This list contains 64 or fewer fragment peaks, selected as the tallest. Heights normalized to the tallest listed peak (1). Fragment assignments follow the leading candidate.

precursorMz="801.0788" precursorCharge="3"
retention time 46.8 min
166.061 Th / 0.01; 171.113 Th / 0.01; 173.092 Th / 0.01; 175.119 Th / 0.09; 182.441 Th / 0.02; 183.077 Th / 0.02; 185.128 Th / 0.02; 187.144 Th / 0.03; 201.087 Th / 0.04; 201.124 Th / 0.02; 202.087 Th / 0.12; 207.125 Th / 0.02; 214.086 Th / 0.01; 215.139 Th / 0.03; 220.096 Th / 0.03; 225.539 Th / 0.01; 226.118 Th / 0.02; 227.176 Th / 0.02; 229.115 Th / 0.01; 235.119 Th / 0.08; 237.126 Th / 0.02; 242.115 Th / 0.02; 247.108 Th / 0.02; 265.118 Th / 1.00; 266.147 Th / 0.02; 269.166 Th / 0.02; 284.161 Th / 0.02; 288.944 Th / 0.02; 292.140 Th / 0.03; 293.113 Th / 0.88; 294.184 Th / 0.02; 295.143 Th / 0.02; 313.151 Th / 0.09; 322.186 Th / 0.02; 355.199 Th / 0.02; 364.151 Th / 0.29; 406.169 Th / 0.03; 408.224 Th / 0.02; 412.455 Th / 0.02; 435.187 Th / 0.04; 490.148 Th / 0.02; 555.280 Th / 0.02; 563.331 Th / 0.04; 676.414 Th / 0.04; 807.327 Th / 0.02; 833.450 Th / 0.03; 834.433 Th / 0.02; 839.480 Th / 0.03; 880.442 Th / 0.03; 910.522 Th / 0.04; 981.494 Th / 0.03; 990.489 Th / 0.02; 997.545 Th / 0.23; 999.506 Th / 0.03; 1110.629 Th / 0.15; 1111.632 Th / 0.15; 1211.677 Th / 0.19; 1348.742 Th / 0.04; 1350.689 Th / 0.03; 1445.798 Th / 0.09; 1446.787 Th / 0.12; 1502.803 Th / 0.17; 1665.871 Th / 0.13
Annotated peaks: [(175.119, "y1"), (322.186, "y2"), (563.331, "y4"), (676.414, "y5"), (839.480, "y6"), (910.522, "y7"), (997.545, "y8"), (1110.629, "y9"), (1211.677, "y10"), (1348.742, "y11"), (1445.798, "y12"), (1502.803, "y13"), (1665.871, "y14"), (833.450, "y14++"), (293.113, "b2"), (364.151, "b3"), (435.187, "b4"), (265.118, "a2"), (173.092, "int(EA-CO)"), (183.077, "int(EA-H2O)"), (187.144, "int(TI-CO)"), (201.087, "int(EA)"), (201.124, "int(LS)"), (207.125, "int(PH-CO)"), (215.139, "int(TI)"), (235.119, "int(PH)"), (292.140, "int(GPH)"), (1111.632, "y9 iso1")]
Candidate peptides: {"YEAASTIYGPHTLSAYIQLFR": 0.99}
PTMs: none
Calculated monoisotopic mass: 2400.2114 Da
Precursor error: +1.3 ppm
Protein: Neutral ceramidase (Asah2, Q9JHE3)
Position in protein: 567-587
Observed mass: 2400.215 Da
Order not shown by the fragments: Y1-E2, S5-I7, Q18-L19

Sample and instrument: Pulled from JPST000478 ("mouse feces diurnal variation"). Taxonomy: Mus musculus. The study examines diurnal variation of the mouse fecal metaproteome. Feces were collected at several time points of the day (T1–T3) on several days (D1–D3), apparently from several mice, and analysed by shotgun proteomics. Conditions of this sample: material: feces. Digestion protease: trypsin. Instrument = Q Exactive.